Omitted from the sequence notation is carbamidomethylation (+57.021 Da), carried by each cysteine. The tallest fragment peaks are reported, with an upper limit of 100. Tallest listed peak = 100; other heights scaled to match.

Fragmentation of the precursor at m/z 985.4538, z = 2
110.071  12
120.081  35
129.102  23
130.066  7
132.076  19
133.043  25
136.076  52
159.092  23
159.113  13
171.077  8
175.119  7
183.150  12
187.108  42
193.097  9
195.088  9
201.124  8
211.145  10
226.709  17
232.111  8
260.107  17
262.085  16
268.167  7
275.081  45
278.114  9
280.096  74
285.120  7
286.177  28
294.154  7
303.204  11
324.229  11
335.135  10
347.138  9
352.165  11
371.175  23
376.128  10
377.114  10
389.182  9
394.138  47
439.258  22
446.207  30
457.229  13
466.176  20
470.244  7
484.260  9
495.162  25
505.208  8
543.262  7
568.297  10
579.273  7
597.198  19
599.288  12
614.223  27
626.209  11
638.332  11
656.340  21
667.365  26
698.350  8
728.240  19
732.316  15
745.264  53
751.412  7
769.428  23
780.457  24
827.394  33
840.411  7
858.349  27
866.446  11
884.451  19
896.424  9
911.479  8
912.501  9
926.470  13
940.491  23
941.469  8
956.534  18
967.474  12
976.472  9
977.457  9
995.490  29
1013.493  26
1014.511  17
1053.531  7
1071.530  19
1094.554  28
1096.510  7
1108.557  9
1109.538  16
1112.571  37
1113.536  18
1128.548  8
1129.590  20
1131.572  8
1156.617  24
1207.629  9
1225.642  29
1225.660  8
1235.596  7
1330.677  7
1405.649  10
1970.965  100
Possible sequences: {"SVVCPILDEVIMGYNCT": 0.99}
PTMs: only the fixed ones; Chemical formula: C84H136N20O28S3; Calculated monoisotopic mass: 1968.8995 Da; Mass error: -3.3 ppm; Explained intensity: 58%; Bond coverage: 13 of 16; From protein: Kinesin-like protein KIF11 (KIF11, P52732); Protein's organism: Homo sapiens; Observed mass: 1968.893 Da; Cleavage: one end was not made by the enzyme; Residues whose order the peaks leave open: S1-V2, G13-Y14, C16-T17
Marked peaks: immonium C(cam) = 133.04; immonium Y = 136.08; a(2) = 159.11; internal PI-CO = 183.15; b(2) = 187.11; internal PI = 211.15; internal VC-CO = 232.11; internal VC = 260.11; y(2)-H2O = 262.09; b(3)-H2O = 268.17; internal NC = 275.08; internal YN = 278.11; y(2) = 280.10; b(3) = 286.18; internal PIL = 324.23; internal GYN = 335.14; internal CPI = 371.18; y(3)-H2O = 376.13; y(3)-NH3 = 377.11; y(3) = 394.14; internal PILD = 439.26; b(4) = 446.21; internal LDEV = 457.23; internal MGYN = 466.18; internal VCPI = 470.24; internal CPIL = 484.26; internal GYNC = 495.16; b(5) = 543.26; internal PILDE = 568.30; y(5)-NH3 = 597.20; y(5) = 614.22; b(6)-H2O = 638.33; b(6) = 656.34; internal PILDEV = 667.37; y(6)-NH3 = 728.24; y(6) = 745.26; b(7)-H2O = 751.41; b(7) = 769.43; y(7) = 858.35; b(8)-H2O = 866.45; b(8) = 884.45; b(9)-H2O = 995.49; b(9) = 1013.49; b(10)-H2O = 1094.55; b(10) = 1112.57; b(11)-H2O = 1207.63; b(11) = 1225.64

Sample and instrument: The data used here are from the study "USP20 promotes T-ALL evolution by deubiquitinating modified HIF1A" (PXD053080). Organism of origin: Homo sapiens. Conditions of this sample: material: cell lysate immunoprecipitate; genotype: USP20-Flag overexpression; treatment: anti-Flag (USP20-Flag) pull-down. The proteins were cleaved with trypsin. Spectrometer: Orbitrap Exploris 480. These are deconvoluted peaks, so an ion of higher charge, the precursor included, can appear at its 1+ m/z.